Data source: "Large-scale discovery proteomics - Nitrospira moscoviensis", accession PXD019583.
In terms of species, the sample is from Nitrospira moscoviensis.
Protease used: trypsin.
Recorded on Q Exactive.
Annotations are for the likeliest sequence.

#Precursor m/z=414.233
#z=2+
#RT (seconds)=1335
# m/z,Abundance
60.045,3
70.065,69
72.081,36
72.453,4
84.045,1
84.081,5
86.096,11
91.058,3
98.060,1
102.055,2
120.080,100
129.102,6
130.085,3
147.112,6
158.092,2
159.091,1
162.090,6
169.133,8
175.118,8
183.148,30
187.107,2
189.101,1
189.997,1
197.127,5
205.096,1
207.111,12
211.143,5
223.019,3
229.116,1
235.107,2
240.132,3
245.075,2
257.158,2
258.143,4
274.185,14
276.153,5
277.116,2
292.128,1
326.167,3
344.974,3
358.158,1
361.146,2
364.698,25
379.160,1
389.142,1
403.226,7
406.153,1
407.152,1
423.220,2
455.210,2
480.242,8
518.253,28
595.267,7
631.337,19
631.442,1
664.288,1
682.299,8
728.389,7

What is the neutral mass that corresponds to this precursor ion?
Neutral mass: 826.451 Da; formula: (m/z − 1.00728) × 2.

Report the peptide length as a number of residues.
Residues: 7.

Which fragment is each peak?
70.065: imm(P); 72.081: imm(V); 84.045: imm(E-H2O); 86.096: imm(L/I); 102.055: imm(E); 158.092: y1-NH3; 169.133: a2; 175.118: y1; 183.148: PI-CO internal; 197.127: b2; 211.143: PI internal; 229.116: ID internal; 245.075: DE internal; 257.158: y2-NH3; 274.185: y2; 326.167: PID internal; 358.158: IDE internal; 364.698: y6 2+; 403.226: y3; 455.210: PIDE internal; 518.253: y4; 631.337: y5; 728.389: y6

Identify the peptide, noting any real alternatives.
1. VPIDEVR (high, 99%)